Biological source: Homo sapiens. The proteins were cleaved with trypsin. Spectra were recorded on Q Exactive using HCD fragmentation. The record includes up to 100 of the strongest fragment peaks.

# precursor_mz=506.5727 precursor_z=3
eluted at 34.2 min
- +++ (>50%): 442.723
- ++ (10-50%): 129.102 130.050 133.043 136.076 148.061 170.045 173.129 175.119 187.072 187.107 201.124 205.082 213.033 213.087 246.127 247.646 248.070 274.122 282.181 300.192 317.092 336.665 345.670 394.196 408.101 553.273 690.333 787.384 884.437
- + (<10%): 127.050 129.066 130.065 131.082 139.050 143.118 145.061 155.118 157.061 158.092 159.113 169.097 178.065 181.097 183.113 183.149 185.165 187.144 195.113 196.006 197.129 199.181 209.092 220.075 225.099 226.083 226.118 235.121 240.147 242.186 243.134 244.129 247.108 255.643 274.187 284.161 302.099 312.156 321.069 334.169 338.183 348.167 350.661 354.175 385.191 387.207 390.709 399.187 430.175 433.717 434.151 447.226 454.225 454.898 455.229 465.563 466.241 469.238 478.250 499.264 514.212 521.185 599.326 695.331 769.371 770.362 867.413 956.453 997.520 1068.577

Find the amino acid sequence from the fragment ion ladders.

Converting the precursor at m/z 506.5727 (3+) to neutral mass gives 1516.696 Da.

y series from the C-terminal end, starting value H2O + H+ (19.018):
y1 175.119: +156.101 = R
y2 338.183: +163.064 = Y
y 466.241: +128.058 = possibly Q, or A + G (order not shown)
y 553.273: +87.032 = S
y 690.333: +137.060 = H
y 787.384: +97.051 = P
y 884.437: +97.053 = P
y 997.520: +113.083 = L/I
Subtracting the last y ion from MH+: 520.18 = a gap that this step does not resolve

b-ion series, N-terminus onward, starting at 1.007 (a proton):
b2 248.070: +247.063 = possibly C(+57.02) + S (order not shown)
b3 408.101: +160.031 = C(+57.02)
b4 521.185: +113.084 = L/I

The steps fix [247.063 Da]C(cam)LLPPHS[128.058 Da]YR, where a mass stands for residues that they leave open. I and L are not distinguished.

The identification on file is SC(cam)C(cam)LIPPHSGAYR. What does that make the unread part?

SC(cam) weighs 247.063, for the gap of 247.063.
GA weighs 128.059, for the gap of 128.058.
The peptide's calculated mass is 1516.692 Da.

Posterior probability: 99%
Explained peaks:
| m/z | ion |
|---|---|
| 127.050 | int(SG-18) |
| 129.066 | int(GA) |
| 133.043 | C(cam) immonium |
| 136.076 | Y immonium |
| 145.061 | int(SG) |
| 158.092 | y1-17 |
| 175.119 | y1 |
| 195.113 | int(PP) |
| 220.075 | a2 |
| 225.099 | int(HS) |
| 235.121 | int(PH) |
| 246.127 | int(C(cam)L-28) |
| 248.070 | b2 |
| 274.122 | int(C(cam)L) |
| 321.069 | int(C(cam)C(cam)) |
| 336.665 | y6-18^2+ |
| 338.183 | y2 |
| 345.670 | y6^2+ |
| 385.191 | y7-18^2+ |
| 387.207 | int(C(cam)LI) |
| 394.196 | y7^2+ |
| 408.101 | b3 |
| 433.717 | y8-18^2+ |
| 434.151 | int(C(cam)C(cam)L) |
| 442.723 | y8^2+ |
| 466.241 | y4 |
| 499.264 | y9^2+ |
| 521.185 | b4 |
| 553.273 | y5 |
| 690.333 | y6 |
| 769.371 | y7-18 |
| 770.362 | y7-17 |
| 787.384 | y7 |
| 867.413 | y8-17 |
| 884.437 | y8 |
| 997.520 | y9 |